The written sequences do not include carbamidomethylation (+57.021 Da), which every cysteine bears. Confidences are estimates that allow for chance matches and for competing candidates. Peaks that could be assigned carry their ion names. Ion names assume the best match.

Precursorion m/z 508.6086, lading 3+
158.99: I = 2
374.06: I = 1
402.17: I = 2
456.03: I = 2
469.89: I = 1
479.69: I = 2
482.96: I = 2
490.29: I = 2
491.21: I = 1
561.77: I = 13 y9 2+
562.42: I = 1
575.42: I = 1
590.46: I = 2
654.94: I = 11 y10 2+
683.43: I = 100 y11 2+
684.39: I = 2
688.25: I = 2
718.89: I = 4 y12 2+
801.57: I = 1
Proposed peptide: SAGWIAHILEQYK[+8.0142] 99%
Modified residues: a heavy SILAC label on K13; Elemental formula: C65[13C]6H106N16[15N]2O19; Calculated mass: 1522.8024 Da; Intensity explained: 84%; Bonds covered: 4 of 12; Protein match: Citrate synthase (citZ, A0A0H3K8Z0); Position in protein: 335-347; Organism: Staphylococcus aureus; Observed mass: 1522.804 Da; Residues the ladder does not order: I5-K13

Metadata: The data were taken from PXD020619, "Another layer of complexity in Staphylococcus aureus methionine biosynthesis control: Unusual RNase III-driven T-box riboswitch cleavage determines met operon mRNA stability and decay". Organism of origin: Staphylococcus aureus subsp. aureus str. Newman. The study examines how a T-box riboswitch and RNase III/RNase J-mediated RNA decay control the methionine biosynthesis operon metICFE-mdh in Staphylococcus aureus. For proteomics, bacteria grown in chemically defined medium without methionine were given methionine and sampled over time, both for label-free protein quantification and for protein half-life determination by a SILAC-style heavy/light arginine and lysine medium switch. Peptides were produced with trypsin as the protease. Dissociation method: CID. Fragments were measured at unit resolution, so match them within 0.5 m/z.